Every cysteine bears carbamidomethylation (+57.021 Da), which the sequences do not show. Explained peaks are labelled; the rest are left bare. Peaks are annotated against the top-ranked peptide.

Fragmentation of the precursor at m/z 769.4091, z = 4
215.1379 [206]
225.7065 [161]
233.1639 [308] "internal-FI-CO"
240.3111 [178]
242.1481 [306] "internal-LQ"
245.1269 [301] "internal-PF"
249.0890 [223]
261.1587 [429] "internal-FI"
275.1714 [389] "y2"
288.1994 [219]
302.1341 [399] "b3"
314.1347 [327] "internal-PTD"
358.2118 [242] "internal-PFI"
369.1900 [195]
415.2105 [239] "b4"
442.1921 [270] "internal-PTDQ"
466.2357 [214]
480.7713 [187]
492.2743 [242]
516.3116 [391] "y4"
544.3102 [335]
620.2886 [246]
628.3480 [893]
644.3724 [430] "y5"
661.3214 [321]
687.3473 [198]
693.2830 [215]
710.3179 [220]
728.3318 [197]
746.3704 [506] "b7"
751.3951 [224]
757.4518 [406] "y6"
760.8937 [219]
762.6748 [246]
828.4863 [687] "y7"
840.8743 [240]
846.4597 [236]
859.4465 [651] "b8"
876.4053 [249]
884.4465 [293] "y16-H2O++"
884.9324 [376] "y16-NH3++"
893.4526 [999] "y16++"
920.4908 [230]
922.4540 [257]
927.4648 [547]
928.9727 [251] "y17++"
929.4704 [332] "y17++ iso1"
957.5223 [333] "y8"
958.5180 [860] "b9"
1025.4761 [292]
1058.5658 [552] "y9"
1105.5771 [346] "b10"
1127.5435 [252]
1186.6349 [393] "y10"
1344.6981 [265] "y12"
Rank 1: TAELSPFIVFIAPTDQGTQTEALQQLQK (confident)
Modifications: none
Chemical formula: C138H220N34O45
Precursor mass error: +3.3 ppm
Intensity explained: 60%
Bonds covered: 17 of 27
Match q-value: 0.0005
Protein: 55 kDa erythrocyte membrane protein (Mpp1, P70290)
Precursor neutral mass: 3073.607 Da
Order taken from the database: T1-E3, S5-F7, P13-Q16, G17-T18, Q25-L26, Q27-K28

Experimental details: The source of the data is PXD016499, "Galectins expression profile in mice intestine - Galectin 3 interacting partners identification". The sample material stems from Mus musculus. Recorded for this sample: strain: C57BL/6; material: jejunum enterocytes. Digestion of the proteins employed trypsin. Fragmented using HCD.